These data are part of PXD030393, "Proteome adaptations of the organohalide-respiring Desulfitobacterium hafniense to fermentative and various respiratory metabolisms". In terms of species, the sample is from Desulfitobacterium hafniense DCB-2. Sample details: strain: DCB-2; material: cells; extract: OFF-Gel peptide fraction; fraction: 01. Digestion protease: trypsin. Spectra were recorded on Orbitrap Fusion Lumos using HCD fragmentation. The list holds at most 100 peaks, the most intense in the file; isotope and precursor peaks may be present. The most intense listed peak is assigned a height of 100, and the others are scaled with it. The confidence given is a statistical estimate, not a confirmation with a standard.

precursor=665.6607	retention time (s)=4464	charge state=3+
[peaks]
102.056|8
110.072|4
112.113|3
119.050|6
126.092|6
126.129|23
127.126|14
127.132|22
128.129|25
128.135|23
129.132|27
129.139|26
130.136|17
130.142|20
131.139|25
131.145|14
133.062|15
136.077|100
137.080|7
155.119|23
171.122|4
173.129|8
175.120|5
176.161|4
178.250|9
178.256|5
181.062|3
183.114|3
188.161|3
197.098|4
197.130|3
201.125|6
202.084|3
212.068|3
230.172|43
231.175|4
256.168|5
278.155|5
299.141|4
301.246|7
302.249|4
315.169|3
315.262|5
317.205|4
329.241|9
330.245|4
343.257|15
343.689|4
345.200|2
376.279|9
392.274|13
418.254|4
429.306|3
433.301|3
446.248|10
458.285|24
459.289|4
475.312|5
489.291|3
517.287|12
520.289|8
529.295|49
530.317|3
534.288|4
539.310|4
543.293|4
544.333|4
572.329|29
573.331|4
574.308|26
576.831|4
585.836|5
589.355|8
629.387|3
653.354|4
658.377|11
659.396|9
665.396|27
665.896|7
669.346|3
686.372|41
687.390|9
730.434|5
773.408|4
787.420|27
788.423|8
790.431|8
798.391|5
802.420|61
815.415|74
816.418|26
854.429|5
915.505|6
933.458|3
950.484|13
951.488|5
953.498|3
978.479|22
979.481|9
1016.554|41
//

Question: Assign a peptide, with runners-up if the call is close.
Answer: [+229.1629]-IDNNEYYSNNM[+31.9898]K[+229.1629] - 0.90

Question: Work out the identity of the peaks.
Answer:
  102.056 immonium E
  126.129 reporter
  127.126 reporter
  127.132 reporter
  128.129 reporter
  128.135 reporter
  129.132 reporter
  129.139 reporter
  130.136 reporter
  130.142 reporter
  131.139 reporter
  131.145 reporter
  136.077 immonium Y
  137.080 immonium Y 13C
  230.172 tag ion
  231.175 tag ion 13C
  315.262 a1
  343.257 b1
  376.279 y1
  458.285 b2
  459.289 b2 13C
  539.310 y2
  544.333 a3
  572.329 b3
  573.331 b3 13C
  653.354 y3
  658.377 a4
  669.346 b4-NH3
  686.372 b4
  787.420 a5
  788.423 a5 13C
  798.391 b5-NH3
  815.415 b5
  816.418 b5 13C
  854.429 y5
  950.484 a6
  951.488 a6 13C
  978.479 b6
  979.481 b6 13C

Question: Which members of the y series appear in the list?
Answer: y1, y2, y3 and y5.

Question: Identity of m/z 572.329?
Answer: Assignment for m/z 572.329: b3, i.e. the first 3 residues (IDN), charge 1+.

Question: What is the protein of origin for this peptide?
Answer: Uncharacterized protein (Dhaf_3720, B8FRH6), residues 104 to 115.